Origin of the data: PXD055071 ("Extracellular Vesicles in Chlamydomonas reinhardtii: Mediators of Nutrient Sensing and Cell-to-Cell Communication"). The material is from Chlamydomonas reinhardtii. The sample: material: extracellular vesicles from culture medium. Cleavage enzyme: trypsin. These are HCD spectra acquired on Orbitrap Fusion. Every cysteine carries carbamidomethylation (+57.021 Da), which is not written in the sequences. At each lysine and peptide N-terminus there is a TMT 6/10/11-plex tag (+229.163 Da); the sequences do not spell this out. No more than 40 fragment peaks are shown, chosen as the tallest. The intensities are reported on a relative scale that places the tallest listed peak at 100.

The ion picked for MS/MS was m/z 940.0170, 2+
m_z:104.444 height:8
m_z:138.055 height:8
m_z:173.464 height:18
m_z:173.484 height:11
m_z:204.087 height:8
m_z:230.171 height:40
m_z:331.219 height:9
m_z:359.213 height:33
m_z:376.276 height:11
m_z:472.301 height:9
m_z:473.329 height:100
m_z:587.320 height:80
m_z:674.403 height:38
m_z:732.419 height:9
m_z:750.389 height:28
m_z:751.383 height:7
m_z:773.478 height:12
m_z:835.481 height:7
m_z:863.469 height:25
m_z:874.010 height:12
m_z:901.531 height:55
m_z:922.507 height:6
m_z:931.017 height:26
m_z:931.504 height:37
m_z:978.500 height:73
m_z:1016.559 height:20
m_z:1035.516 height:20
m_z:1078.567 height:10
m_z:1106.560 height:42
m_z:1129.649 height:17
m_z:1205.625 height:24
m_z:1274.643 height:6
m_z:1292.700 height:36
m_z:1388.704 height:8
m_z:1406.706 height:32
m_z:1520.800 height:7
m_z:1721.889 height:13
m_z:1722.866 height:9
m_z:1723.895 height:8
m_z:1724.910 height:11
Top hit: ELDYLDGAVSNPK, probability 99%
Mods: only the fixed ones
Chemical formula: C78[13C]8H137N17[15N]2O27
Calculated mass: 1878.0140 Da
Precursor error: +2.9 ppm
Cleavages seen: 11 of 12
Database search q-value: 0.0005
Interpreted peaks:
| m/z | ion |
|---|---|
| 473.329 | y2 |
| 587.320 | b3 |
| 978.500 | b6 |
| 901.531 | y7 |
| 1106.560 | b8 |
| 230.171 | cleaved tag |
| 674.403 | y4 |
| 931.504 | p-NH3 2+ |
| 1292.700 | y10 |
| 359.213 | b1 |
| 1406.706 | b11 |
| 750.389 | b4 |
| 931.017 | p-H2O 2+ |
| 863.469 | b5 |
| 1205.625 | b9 |
| 1035.516 | b7 |
| 1016.559 | y8 |
| 1129.649 | y9 |
| 773.478 | y5 |
| 376.276 | y1 |
| 1078.567 | a8 |
| 472.301 | b2 |
| 331.219 | a1 |
| 1388.704 | b11-H2O |
| 835.481 | a5 |
| 1520.800 | y12 |
| 1274.643 | b10-H2O |